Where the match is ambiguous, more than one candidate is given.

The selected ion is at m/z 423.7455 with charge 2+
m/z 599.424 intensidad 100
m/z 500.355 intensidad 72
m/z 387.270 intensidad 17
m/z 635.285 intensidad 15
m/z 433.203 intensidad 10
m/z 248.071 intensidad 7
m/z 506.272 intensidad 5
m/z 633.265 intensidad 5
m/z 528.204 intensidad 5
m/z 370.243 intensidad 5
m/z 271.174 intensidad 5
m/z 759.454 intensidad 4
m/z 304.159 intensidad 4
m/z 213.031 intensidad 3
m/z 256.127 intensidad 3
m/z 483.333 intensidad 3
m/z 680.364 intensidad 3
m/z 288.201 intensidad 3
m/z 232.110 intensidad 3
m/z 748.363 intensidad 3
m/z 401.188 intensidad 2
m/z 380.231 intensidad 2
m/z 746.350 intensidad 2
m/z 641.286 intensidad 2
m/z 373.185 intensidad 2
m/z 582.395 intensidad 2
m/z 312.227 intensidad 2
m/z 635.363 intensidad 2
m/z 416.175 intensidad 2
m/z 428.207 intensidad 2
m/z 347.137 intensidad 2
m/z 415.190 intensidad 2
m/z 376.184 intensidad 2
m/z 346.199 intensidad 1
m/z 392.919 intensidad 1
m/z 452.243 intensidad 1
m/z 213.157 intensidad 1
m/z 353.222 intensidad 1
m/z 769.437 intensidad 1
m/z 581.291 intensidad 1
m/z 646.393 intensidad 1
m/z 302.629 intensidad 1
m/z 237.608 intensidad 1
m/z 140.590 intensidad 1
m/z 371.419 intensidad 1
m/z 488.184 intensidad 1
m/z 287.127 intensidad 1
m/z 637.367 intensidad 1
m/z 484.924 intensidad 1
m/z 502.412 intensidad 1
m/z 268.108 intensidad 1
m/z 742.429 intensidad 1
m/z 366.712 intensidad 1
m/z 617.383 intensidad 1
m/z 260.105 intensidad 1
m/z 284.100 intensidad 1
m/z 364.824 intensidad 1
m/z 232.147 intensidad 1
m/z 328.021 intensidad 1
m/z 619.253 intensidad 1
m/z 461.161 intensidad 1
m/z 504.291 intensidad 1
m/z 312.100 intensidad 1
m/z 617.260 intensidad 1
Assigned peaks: [(599.42, "y5"), (500.36, "y4"), (387.27, "y3"), (248.07, "b2"), (370.24, "y3-NH3"), (271.17, "y2-NH3"), (759.45, "y6"), (483.33, "y4-NH3"), (288.20, "y2"), (232.11, "int(C(cam)V-CO)"), (380.23, "y6^2+"), (582.40, "y5-NH3"), (312.23, "int(VIV)"), (347.14, "b3"), (213.16, "int(VI)"), (742.43, "y6-NH3"), (260.11, "int(C(cam)V)")]
Candidate: SC(cam)VIVIR (65%) / SC(cam)VIVLR (35%)

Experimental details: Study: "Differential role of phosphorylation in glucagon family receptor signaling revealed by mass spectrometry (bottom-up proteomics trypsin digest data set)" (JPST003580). The origin of the sample is Homo sapiens. Conditions of this sample: strain: FreeStyle 293-F; material: cells; treatment: biotinylated GCGR antagonist; dose: 1 µM; time: 10 min. The proteins had been digested by trypsin.